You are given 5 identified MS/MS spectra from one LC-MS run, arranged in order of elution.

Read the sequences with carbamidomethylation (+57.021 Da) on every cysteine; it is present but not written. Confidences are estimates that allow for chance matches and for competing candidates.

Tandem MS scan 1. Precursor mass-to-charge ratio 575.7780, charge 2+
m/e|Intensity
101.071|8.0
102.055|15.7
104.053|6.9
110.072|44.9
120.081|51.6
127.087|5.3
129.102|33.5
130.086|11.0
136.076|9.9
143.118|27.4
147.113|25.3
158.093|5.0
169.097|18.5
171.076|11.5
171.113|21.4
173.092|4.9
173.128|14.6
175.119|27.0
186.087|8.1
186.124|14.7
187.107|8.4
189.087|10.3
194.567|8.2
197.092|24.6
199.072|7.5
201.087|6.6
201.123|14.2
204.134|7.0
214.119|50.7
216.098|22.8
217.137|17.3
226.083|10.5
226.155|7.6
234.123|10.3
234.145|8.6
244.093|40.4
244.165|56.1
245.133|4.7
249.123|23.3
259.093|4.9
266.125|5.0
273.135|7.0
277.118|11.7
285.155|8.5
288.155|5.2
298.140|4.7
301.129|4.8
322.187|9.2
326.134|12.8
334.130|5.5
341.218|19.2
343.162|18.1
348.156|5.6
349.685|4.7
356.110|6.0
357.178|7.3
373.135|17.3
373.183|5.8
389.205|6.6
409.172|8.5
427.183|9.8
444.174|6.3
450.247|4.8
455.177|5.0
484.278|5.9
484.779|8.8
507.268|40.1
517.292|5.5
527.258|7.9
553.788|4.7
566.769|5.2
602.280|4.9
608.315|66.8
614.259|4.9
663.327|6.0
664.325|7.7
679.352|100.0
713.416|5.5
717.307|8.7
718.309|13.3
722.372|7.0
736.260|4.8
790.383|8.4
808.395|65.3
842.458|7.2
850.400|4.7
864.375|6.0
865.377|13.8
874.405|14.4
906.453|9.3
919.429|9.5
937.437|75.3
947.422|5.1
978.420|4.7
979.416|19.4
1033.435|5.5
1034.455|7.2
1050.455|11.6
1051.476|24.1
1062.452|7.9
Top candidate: VNEEATGQFR, probability 99%
Marked peaks: 101.071 -> Q immonium, 102.055 -> E immonium, 120.081 -> F immonium, 158.093 -> y1-NH3, 173.092 -> internal AT, 175.119 -> y1, 186.087 -> internal GQ, 186.124 -> a2, 197.092 -> b2-NH3, 201.087 -> internal EA, 214.119 -> b2, 216.098 -> internal NE-CO, 226.083 -> internal NE-H2O, 244.093 -> internal NE, 259.093 -> internal EE, 322.187 -> y2, 326.134 -> b3-NH3, 343.162 -> b3, 373.135 -> internal NEE, 444.174 -> internal NEEA, 450.247 -> y3, 455.177 -> b4-NH3, 507.268 -> y4, 566.769 -> precursor-H2O++, 608.315 -> y5, 679.352 -> y6, 790.383 -> y7-H2O, 808.395 -> y7, 919.429 -> y8-H2O, 937.437 -> y8, 1034.455 -> y9-NH3, 1051.476 -> y9
Probable co-eluting peptide: VANFDENDPK [z=2] - 147.113 -> y1, 171.113 -> b2, 244.165 -> y2, 285.155 -> b3, 602.280 -> y5, 717.307 -> y6, 864.375 -> y7, 978.420 -> y8

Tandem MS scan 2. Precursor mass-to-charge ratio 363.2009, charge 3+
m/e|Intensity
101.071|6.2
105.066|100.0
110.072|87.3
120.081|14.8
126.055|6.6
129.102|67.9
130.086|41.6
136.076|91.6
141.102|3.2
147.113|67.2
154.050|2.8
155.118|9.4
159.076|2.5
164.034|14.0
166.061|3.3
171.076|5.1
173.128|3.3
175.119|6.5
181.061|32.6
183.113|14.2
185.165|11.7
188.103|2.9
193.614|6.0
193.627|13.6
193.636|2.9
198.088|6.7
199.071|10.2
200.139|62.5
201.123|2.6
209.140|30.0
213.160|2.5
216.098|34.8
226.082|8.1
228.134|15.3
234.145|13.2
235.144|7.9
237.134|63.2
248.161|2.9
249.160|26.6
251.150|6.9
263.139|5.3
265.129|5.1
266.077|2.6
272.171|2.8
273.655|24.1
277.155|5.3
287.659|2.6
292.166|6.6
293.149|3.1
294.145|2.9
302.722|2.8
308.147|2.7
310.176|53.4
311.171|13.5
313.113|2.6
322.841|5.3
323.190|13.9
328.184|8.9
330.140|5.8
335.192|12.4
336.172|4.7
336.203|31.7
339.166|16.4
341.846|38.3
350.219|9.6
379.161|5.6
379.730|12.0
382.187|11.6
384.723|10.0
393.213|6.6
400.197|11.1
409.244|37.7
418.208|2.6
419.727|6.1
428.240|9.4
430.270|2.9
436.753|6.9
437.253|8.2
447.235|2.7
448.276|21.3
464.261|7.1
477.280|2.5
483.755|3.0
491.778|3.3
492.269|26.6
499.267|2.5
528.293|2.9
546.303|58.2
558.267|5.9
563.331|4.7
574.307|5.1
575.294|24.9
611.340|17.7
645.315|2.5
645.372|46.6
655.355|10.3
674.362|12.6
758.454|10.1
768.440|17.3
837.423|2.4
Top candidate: SQNLVHVYK, probability 99%
Marked peaks: 101.071 -> Q immonium, 110.072 -> H immonium, 129.102 -> y1-H2O, 130.086 -> y1-NH3, 136.076 -> Y immonium, 147.113 -> y1, 185.165 -> internal LV-CO, 188.103 -> a2, 198.088 -> b2-H2O, 199.071 -> b2-NH3, 200.139 -> internal NL-CO, 209.140 -> internal VH-CO, 213.160 -> internal LV, 216.098 -> b2, 228.134 -> internal NL, 235.144 -> internal VY-CO, 237.134 -> internal VH, 263.139 -> internal VY, 273.655 -> y4++, 292.166 -> y2-H2O, 293.149 -> y2-NH3, 310.176 -> y2, 313.113 -> b3-NH3, 323.190 -> y5++, 330.140 -> b3, 336.203 -> internal VHV, 350.219 -> internal LVH, 379.730 -> y6++, 400.197 -> internal HVY, 409.244 -> y3, 428.240 -> y7-NH3++, 436.753 -> y7++, 464.261 -> internal NLVH, 492.269 -> y8-NH3++, 499.267 -> internal VHVY, 528.293 -> y4-H2O, 546.303 -> y4, 645.372 -> y5, 758.454 -> y6

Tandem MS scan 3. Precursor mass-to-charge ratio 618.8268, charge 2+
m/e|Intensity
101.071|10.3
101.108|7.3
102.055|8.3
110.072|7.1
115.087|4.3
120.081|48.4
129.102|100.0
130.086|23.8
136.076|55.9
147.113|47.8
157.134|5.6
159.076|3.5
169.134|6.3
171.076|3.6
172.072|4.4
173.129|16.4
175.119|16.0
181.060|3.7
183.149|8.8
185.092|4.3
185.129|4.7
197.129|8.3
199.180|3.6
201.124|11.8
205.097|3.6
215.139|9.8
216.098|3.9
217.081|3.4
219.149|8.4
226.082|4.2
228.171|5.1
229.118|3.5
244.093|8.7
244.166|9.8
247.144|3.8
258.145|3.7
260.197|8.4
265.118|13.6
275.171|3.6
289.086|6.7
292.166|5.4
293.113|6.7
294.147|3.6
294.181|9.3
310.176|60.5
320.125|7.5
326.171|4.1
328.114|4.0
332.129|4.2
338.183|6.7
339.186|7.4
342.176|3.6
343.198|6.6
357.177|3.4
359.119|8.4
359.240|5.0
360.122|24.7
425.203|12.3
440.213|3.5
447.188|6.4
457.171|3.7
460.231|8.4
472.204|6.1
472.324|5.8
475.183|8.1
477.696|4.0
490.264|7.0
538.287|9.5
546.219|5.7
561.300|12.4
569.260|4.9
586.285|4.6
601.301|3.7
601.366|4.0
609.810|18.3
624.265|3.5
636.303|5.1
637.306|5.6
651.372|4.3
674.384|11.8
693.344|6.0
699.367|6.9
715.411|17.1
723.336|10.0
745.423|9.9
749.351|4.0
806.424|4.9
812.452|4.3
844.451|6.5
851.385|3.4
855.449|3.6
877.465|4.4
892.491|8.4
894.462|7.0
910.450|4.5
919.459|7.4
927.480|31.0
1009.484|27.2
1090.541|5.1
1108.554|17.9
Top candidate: KVDNEILN[+0.9840]YK, probability 99%
Marked peaks: 101.108 -> a1, 102.055 -> E immonium, 129.102 -> y1-H2O, 130.086 -> y1-NH3, 136.076 -> Y immonium, 147.113 -> y1, 228.171 -> b2, 292.166 -> y2-H2O, 310.176 -> y2, 326.171 -> b3-NH3, 343.198 -> b3, 357.177 -> internal NEI, 359.119 -> internal DNE, 425.203 -> y3, 440.213 -> b4-NH3, 472.204 -> internal DNEI, 538.287 -> y4, 569.260 -> b5-NH3, 586.285 -> b5, 651.372 -> y5, 699.367 -> b6, 812.452 -> b7, 894.462 -> y7, 910.450 -> b8-NH3, 927.480 -> b8, 1009.484 -> y8, 1090.541 -> b9, 1108.554 -> y9

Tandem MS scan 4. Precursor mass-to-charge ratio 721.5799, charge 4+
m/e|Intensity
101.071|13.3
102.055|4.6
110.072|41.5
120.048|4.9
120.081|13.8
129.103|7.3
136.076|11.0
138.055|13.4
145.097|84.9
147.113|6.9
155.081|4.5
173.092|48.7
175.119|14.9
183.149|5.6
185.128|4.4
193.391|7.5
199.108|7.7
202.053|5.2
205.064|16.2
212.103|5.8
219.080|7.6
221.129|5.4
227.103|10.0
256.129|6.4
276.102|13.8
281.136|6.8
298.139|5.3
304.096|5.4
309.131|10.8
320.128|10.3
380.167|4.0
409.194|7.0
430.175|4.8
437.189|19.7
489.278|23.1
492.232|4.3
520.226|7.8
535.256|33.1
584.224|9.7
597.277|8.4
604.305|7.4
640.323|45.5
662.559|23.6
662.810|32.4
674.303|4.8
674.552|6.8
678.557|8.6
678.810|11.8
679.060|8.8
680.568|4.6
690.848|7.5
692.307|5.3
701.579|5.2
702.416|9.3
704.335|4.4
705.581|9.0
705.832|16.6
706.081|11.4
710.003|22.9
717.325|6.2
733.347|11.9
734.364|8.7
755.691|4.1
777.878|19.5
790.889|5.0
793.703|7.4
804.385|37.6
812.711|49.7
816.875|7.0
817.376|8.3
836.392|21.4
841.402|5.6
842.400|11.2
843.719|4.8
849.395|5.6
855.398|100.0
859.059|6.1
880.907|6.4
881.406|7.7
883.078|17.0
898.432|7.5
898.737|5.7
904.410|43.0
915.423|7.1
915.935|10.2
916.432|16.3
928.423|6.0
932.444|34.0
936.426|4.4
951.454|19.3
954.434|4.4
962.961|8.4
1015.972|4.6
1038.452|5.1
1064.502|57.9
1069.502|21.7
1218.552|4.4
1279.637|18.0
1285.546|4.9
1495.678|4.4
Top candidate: TAM[+15.9949]GAGGGHPEAFESSTPLHQAEDSQVR, probability 99%
Marked peaks: 101.071 -> Q immonium, 102.055 -> E immonium, 110.072 -> H immonium, 120.081 -> F immonium, 145.097 -> a2, 155.081 -> b2-H2O, 173.092 -> b2, 175.119 -> y1, 199.108 -> internal TP, 205.064 -> internal M[+15.9949]G, 219.080 -> internal AM[+15.9949], 227.103 -> internal PE, 256.129 -> b3-CH4SO, 276.102 -> internal AM[+15.9949]G, 298.139 -> internal PEA, 309.131 -> internal GGGH, 320.128 -> b3, 430.175 -> b5-H2O, 489.278 -> y4, 535.256 -> y9++, 604.305 -> y5, 640.323 -> y11++, 678.557 -> y26++++, 678.810 -> y26++++ isotope, 679.060 -> y26++++ 2nd isotope, 690.848 -> y12++, 692.307 -> b9-CH4SO, 705.581 -> precursor-CH4SO++++, 705.832 -> precursor-CH4SO++++ isotope, 706.081 -> precursor-CH4SO++++ 2nd isotope, 710.003 -> y19+++, 717.325 -> precursor-NH3++++, 733.347 -> y6, 734.364 -> y13++, 755.691 -> y20+++, 777.878 -> y14++, 793.703 -> y22+++, 804.385 -> y7, 812.711 -> y23+++, 836.392 -> y24+++, 842.400 -> y15++, 855.398 -> y25+++, 904.410 -> y26+++, 915.423 -> y8-NH3, 915.935 -> y16++, 916.432 -> y16++ isotope, 932.444 -> y8, 951.454 -> y17++, 1015.972 -> y18++, 1064.502 -> y19++, 1069.502 -> y9, 1218.552 -> y23++, 1279.637 -> y11

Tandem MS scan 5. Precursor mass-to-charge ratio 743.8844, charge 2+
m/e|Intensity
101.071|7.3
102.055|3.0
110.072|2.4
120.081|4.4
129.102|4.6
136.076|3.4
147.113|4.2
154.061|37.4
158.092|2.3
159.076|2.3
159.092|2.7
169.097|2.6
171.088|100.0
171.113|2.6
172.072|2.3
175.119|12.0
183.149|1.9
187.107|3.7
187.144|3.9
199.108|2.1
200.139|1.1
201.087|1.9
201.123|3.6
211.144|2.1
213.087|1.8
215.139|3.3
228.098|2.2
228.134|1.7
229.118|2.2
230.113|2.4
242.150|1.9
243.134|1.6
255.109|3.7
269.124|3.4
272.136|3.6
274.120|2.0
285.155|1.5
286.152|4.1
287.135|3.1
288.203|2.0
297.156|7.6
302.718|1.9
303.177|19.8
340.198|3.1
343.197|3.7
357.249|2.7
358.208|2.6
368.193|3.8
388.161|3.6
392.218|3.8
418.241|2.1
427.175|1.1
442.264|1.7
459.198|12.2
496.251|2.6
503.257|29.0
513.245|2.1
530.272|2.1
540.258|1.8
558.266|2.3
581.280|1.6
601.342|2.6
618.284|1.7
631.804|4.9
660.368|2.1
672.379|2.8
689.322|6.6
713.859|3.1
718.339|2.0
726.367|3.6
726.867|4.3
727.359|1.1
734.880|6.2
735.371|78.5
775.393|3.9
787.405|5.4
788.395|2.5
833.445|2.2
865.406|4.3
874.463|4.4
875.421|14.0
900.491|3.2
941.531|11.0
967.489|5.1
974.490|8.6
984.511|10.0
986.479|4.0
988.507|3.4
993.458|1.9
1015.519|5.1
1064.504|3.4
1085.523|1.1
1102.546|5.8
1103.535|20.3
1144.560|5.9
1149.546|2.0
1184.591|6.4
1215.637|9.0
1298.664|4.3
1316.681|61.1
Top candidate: [+42.0106]-QTLQVSVADAEQR, probability 90%
Marked peaks: 101.071 -> Q immonium, 102.055 -> E immonium, 158.092 -> y1-NH3, 169.097 -> internal VS-H2O, 171.113 -> internal VA, 175.119 -> y1, 187.107 -> internal VS, 187.144 -> internal TL-CO, 200.139 -> internal QV-CO, 201.087 -> internal AE, 215.139 -> internal TL, 228.134 -> internal QV, 242.150 -> internal LQ, 286.152 -> y2-NH3, 303.177 -> y2, 343.197 -> internal TLQ, 442.264 -> internal TLQV, 503.257 -> y4, 618.284 -> y5, 689.322 -> y6, 734.880 -> precursor-H2O++, 735.371 -> precursor-NH3++, 788.395 -> y7, 875.421 -> y8, 974.490 -> y9, 1085.523 -> y10-NH3, 1102.546 -> y10, 1215.637 -> y11, 1298.664 -> y12-H2O, 1316.681 -> y12

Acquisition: This one is from Homo sapiens. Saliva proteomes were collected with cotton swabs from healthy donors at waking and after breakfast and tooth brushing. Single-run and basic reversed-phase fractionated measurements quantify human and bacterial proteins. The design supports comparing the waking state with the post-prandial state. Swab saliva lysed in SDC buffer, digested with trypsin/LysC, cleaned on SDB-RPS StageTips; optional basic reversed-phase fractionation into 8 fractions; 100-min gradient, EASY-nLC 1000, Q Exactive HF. The sample: material: saliva; clinical group: healthy; fraction: 8. The data were collected using HCD fragmentation.